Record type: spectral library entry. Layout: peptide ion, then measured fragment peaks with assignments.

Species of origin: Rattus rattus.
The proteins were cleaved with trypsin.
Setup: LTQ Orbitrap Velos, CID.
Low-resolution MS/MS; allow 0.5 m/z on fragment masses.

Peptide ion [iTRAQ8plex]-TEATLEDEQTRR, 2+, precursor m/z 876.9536
362.33 = 5.6
388.34 = 13.5
406.32 = 6.7 = b1
515.34 = 21.5
516.31 = 7.9
517.32 = 10.1 = b2-H2O
533.28 = 20.1
535.30 = 24.8 = b2
543.40 = 7.3 = y4-NH3
560.28 = 10.3 = y4
606.40 = 18.2 = b3
629.36 = 13.0
630.39 = 10.6
645.44 = 5.6
648.43 = 6.8
663.46 = 6.0
671.46 = 18.6 = y5-H2O
672.44 = 16.0
689.46 = 70.6 = y5
690.44 = 17.6 = y5 iso1
707.50 = 10.6 = b4
767.76 = 6.2
781.06 = 8.5
786.38 = 10.3 = y6-H2O
787.47 = 9.0
789.84 = 12.9
790.52 = 6.8
798.78 = 35.6
799.49 = 13.4
802.59 = 9.4 = b5-H2O
804.50 = 18.0 = y6
820.48 = 15.2 = b5
828.92 = 9.9
837.24 = 8.5
838.24 = 25.3
846.11 = 26.8
847.19 = 34.5
850.70 = 9.9
931.53 = 5.7 = b6-H2O
949.64 = 31.9 = b6
950.57 = 9.8 = b6 iso1
1020.67 = 5.7
1044.53 = 6.3
1046.62 = 19.7 = y8
1047.57 = 6.0
1063.67 = 9.7
1064.59 = 100.0 = b7
1065.60 = 39.5 = b7 iso1
1158.69 = 6.8
1193.59 = 12.0 = b8
1200.63 = 6.7 = y10-H2O
1201.60 = 6.5
1218.71 = 10.9 = y10
1292.80 = 8.3
1293.63 = 6.0
1388.74 = 8.3
1431.65 = 8.1
1432.61 = 5.8
1448.81 = 7.0
1560.76 = 8.3 = b11-H2O
1561.87 = 6.3
1578.80 = 31.4 = b11
1579.84 = 20.4 = b11 iso1
1596.84 = 6.5
Assignment confidence: 99%